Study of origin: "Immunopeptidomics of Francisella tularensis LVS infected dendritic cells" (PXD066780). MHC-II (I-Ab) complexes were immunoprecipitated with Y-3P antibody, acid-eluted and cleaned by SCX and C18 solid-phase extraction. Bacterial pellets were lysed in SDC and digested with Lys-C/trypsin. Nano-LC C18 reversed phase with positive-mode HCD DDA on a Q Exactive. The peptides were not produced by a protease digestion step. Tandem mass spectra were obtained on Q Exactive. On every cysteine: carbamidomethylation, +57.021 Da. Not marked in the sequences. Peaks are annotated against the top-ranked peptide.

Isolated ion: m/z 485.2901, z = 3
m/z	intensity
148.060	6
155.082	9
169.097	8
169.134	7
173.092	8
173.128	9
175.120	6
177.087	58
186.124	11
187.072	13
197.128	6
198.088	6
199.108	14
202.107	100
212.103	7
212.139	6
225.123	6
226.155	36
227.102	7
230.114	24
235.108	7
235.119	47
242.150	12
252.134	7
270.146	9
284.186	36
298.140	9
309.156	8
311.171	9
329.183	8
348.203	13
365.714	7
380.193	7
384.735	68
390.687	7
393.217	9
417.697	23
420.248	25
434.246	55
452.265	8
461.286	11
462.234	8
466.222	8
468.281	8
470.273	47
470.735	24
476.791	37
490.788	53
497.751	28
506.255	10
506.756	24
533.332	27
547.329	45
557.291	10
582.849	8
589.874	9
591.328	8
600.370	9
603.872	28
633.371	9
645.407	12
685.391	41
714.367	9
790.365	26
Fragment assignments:
y2 +TG	177.087
b2 +GK	186.124
b4 +KF	461.286
b6 +TA	633.371
b7²⁺ +P	365.714
b8²⁺ +H	434.246
b9²⁺ +I	490.788
b10²⁺ +L	547.329
b11²⁺ +I	603.872
y3-H2O	230.114
b2-NH3	169.097
internal TAP-H2O	252.134
internal TAP	270.146
internal PHI	348.203
internal PHILIA	645.407
Candidates: {"GKKFTAPHILIATG": "confident, 99%"}
Chemical formula: C68H112N18O17
Monoisotopic mass: 1452.8453 Da
Precursor mass error: +2.2 ppm
Matched intensity: 29%
Bond coverage: 9 of 13
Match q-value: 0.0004
From protein: Glutathione reductase, mitochondrial (Gsr, P47791)
Species: Mus musculus